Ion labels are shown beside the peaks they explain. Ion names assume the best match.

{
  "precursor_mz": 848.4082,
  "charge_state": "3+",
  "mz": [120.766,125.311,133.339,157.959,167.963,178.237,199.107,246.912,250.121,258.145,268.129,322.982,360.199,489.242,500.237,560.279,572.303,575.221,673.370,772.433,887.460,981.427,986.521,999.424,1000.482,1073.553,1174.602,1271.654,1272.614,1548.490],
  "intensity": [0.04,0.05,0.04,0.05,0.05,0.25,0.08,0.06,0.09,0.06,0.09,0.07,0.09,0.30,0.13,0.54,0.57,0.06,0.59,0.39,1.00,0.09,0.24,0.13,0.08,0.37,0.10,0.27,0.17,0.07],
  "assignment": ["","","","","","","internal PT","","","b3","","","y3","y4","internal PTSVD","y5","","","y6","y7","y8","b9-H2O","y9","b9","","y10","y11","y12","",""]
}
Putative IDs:
- VGTFFTDC(+57.02)AVSSPTSVDVLAENAR | 99%
PTMs: carbamidomethylation on C8 | Calculated monoisotopic mass: 2542.2010 Da | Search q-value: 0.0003 | Precursor neutral mass: 2542.203 Da | Residues whose order the peaks leave open: V1-T3, F4-A9, V10-S12, N22-R24

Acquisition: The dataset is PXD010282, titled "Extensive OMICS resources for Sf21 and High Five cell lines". The study covers Spodoptera frugiperda and Trichoplusia ni. The sample: strain: High Five; material: cells; extract: tryptic peptides, high pH reversed-phase prefractionated; method: MaxQuant Andromeda peak list, HCD FTMS. Peptides were produced with trypsin as the protease. Multiply charged fragments may be listed at their singly charged m/z, since the data were charge-deconvoluted.